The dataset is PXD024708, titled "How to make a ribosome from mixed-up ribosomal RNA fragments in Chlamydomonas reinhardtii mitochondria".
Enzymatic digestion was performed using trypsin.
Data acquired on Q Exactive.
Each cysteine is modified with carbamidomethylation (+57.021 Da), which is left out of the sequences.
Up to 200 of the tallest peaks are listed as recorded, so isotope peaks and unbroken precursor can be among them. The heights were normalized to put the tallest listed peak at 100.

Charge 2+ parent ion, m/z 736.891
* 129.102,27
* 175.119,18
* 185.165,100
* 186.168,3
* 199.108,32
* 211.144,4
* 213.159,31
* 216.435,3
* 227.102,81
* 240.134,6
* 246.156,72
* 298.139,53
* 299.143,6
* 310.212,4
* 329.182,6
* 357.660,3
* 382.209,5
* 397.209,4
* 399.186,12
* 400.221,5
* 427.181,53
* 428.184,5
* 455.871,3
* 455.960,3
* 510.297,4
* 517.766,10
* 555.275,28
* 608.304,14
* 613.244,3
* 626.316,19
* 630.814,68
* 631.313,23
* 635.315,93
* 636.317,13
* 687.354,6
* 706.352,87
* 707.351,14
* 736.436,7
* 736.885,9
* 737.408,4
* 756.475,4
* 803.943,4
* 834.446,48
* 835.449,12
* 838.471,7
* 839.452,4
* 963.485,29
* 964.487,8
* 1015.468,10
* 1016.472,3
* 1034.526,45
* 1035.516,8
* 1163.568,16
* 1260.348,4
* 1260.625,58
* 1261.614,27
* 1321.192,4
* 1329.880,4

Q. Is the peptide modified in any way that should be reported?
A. The answer is no.

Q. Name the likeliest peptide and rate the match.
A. VLPEAEKAPYEAR
Confidence: 0.99
Close rivals: -

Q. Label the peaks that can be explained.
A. 175.12 is y1, 185.17 is a2, 186.17 is a2 iso1, 199.11 is int. PE-CO, 211.14 is int. LP, 213.16 is b2, 227.10 is int. PE, 246.16 is y2, 298.14 is int. PEA, 299.14 is int. PEA iso1, 310.21 is b3, 329.18 is int. AEK, 400.22 is int. AEKA, 427.18 is int. PEAE, 428.18 is int. PEAE iso1, 510.30 is b5, 517.77 is y9²⁺, 555.28 is int. PEAEK, 626.32 is int. PEAEKA, 630.81 is y11²⁺, 631.31 is y11²⁺ iso1, 635.32 is y5, 636.32 is y5 iso1, 687.35 is y12²⁺, 706.35 is y6, 707.35 is y6 iso1, 834.45 is y7, 835.45 is y7 iso1, 838.47 is b8, 963.49 is y8, 964.49 is y8 iso1, 1034.53 is y9, 1163.57 is y10, 1260.63 is y11

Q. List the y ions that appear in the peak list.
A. y1, y2, y5, y6, y7, y8, y9, y10, y11 and y12.

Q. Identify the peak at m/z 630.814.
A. m/z 630.814 is assigned as y11²⁺, that is, the last 11 residues (PEAEKAPYEAR), charge 2+.